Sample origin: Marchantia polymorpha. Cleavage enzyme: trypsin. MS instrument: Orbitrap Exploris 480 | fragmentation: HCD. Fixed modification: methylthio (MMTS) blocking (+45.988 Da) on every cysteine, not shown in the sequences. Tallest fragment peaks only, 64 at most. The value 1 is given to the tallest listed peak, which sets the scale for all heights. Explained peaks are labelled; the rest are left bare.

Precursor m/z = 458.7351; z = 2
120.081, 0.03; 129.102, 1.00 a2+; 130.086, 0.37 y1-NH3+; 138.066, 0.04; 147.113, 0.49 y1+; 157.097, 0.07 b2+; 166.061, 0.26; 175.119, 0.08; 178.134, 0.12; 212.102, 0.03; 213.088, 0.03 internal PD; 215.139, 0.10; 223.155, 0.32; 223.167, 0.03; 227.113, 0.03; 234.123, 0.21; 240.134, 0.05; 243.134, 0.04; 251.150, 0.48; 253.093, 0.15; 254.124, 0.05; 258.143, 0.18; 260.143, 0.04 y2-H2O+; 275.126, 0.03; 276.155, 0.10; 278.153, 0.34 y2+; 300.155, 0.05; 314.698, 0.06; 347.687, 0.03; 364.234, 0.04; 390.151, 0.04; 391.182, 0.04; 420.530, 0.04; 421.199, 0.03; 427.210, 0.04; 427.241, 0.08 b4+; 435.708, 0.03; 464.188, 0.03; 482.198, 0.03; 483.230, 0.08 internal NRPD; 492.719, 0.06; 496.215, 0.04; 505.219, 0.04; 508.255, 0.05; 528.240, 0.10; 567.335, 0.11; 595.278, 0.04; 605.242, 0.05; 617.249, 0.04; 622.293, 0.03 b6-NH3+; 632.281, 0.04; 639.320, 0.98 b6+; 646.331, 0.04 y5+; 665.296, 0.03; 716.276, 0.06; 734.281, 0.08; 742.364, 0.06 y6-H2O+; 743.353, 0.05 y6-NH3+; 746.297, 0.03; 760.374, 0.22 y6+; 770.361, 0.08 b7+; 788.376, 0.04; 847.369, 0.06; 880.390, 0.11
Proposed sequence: GVNRPDMK
Estimated confidence: 99%
Alternatives: n/a
PTMs: none
Elemental formula: C37H65N13O12S
Calculated mass: 915.4596 Da
Mass error: -4.3 ppm
Intensity explained: 51%
Bond coverage: 5 of 7
Neutral mass: 915.456 Da